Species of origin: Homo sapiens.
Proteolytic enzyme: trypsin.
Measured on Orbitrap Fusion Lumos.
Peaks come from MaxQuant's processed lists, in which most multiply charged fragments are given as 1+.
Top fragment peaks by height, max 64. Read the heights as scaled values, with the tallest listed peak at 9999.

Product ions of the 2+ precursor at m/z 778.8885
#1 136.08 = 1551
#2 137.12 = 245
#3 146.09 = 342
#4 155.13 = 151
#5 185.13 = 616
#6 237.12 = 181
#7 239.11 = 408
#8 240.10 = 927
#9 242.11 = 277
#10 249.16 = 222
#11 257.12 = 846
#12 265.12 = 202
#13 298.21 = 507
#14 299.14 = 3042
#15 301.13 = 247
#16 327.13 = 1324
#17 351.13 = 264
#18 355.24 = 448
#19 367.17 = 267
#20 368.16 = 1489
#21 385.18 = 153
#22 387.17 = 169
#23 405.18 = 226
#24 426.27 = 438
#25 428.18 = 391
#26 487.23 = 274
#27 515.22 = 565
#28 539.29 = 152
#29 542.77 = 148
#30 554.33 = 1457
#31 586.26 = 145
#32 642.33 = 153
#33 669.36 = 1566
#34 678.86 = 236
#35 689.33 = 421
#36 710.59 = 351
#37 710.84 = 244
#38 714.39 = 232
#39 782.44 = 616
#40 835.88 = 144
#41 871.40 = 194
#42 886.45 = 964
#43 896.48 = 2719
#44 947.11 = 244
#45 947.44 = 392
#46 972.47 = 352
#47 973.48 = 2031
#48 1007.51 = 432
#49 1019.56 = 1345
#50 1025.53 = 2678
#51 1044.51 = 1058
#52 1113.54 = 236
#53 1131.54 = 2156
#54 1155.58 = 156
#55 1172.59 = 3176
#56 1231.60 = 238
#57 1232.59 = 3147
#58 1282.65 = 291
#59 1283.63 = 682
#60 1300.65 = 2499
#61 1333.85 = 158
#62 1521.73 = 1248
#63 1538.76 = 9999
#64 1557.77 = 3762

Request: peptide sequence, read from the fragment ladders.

Precursor at m/z 778.8885 and 2+, hence neutral mass 1555.762 Da.

y series, C-terminal residue first, counted from water plus a proton (19.018):
y1 185.13: +166.11 = R(+10.01)
y2 298.21: +113.08 = L/I
y3 426.27: +128.06 = Q
y4 554.33: +128.06 = Q
y5 669.36: +115.03 = D
y6 782.44: +113.08 = L/I
y7 896.48: +114.04 = N
y8 1025.53: +129.05 = E
y9 1172.59: +147.06 = F
y10 1300.65: +128.06 = Q
Final y -> MH+: 256.12 = perhaps Q + Q

b-ion ladder, read starting at the N-terminus, from a single proton (1.007):
b2 257.12: +256.11 = perhaps Q + Q
b3 385.18: +128.06 = Q

What the steps support is [256.11 Da]QFENLDQQLR[Label:13C(6)15N(4)]; they leave the rest open. L stands for leucine or isoleucine, which have the same mass.

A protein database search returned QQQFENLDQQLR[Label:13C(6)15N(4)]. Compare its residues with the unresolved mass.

Gap 256.11 -> QQ (256.117)
Its calculated mass is 1555.762 Da, and the precursor gives 1555.762.

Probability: 99%
Fragment matches: [(185.13, "y1"), (239.11, "b2-H2O"), (240.10, "b2-NH3"), (257.12, "b2"), (298.21, "y2"), (367.17, "b3-H2O"), (368.16, "b3-NH3"), (385.18, "b3"), (387.17, "int QFE-H2O"), (405.18, "int QFE"), (426.27, "y3"), (515.22, "b4-NH3"), (554.33, "y4"), (669.36, "y5"), (782.44, "y6"), (871.40, "b7-NH3"), (896.48, "y7"), (1007.51, "y8-H2O"), (1025.53, "y8"), (1155.58, "y9-NH3"), (1172.59, "y9"), (1282.65, "y10-H2O"), (1283.63, "y10-NH3"), (1300.65, "y10")]